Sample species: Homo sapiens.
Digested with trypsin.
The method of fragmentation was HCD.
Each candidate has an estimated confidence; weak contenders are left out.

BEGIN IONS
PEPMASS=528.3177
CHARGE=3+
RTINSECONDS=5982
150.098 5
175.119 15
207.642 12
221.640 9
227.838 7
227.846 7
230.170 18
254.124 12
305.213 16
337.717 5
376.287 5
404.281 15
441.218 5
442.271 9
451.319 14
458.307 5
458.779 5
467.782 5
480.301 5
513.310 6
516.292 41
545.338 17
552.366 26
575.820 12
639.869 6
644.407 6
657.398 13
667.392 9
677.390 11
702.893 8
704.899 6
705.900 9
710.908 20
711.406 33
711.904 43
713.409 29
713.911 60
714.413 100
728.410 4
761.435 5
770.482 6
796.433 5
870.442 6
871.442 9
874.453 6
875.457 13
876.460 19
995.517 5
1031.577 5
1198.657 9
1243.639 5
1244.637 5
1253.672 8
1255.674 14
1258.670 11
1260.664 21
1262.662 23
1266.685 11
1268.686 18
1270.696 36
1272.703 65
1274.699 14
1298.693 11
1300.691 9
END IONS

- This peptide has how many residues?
  The peptide is 9 residues long.

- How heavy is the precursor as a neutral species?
  Evaluating 3 × (m/z − 1.00728) gives 1581.931 Da.

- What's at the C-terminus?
  Lysine, i.e. K.

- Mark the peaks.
  305.213: whole tag; 337.717: b4++; 376.287: a1+; 404.281: b1+; 451.319: y1+; 458.779: b6++; 516.292: b7++; 552.366: y2+; 657.398: b4-NH3+; 667.392: y3+; 770.482: b5-NH3+; 796.433: y4+; 1031.577: b7+

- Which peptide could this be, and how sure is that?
  [TMTpro]-VGGRLEDTK[TMTpro] (prob. 0.99)

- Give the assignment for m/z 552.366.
  Assignment for m/z 552.366: y2+, i.e. the last 2 residues (TK), charge 1+.

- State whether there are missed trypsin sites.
  missed=1; after R4.

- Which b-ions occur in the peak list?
  b1, b4, b6 and b7.

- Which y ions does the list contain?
  y1, y2, y3 and y4.